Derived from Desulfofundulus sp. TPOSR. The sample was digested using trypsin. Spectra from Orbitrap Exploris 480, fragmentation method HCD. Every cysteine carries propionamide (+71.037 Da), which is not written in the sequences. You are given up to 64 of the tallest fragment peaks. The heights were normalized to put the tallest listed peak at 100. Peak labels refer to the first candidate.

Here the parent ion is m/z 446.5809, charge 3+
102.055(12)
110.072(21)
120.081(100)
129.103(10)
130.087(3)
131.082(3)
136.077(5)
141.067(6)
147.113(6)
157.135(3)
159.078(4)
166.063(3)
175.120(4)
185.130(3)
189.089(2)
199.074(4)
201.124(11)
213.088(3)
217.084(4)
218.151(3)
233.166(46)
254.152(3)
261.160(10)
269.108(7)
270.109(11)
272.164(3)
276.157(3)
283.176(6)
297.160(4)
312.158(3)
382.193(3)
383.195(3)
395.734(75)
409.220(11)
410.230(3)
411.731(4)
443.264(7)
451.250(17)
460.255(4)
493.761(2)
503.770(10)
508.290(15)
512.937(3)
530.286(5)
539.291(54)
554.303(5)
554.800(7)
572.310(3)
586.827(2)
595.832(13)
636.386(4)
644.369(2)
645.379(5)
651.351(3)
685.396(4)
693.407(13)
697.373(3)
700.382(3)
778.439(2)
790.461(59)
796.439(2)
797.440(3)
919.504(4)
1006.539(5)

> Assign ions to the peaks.
y1+ (175.12); y3+ (409.22); y4+ (508.29); y5+ (636.39); y6+ (693.41); y7+ (790.46); y7++ (395.73); y8+ (919.50); y8++ (460.26); y9+ (1006.54); y9++ (503.77); y10++ (539.29); y11++ (595.83); b2+ (261.16); y8-H2O++ (451.25); y11-H2O++ (586.83); b10-NH3++ (530.29); a2+ (233.17); internal-AS-CO (131.08); internal-AS-H2O (141.07); internal-LA-CO (157.14); internal-AS (159.08); internal-LA (185.13); internal-SE-CO (189.09); internal-SE-H2O (199.07); internal-SE (217.08); internal-LAS-H2O (254.15); internal-LAS (272.16); internal-PGK (283.18); immonium E (102.06); immonium F (120.08)

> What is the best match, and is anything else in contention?
FLASEPGKVFSR
Probability correct: 0.99

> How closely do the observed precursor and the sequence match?
The error is +5.2 ppm, given a calculated m/z of 446.5786.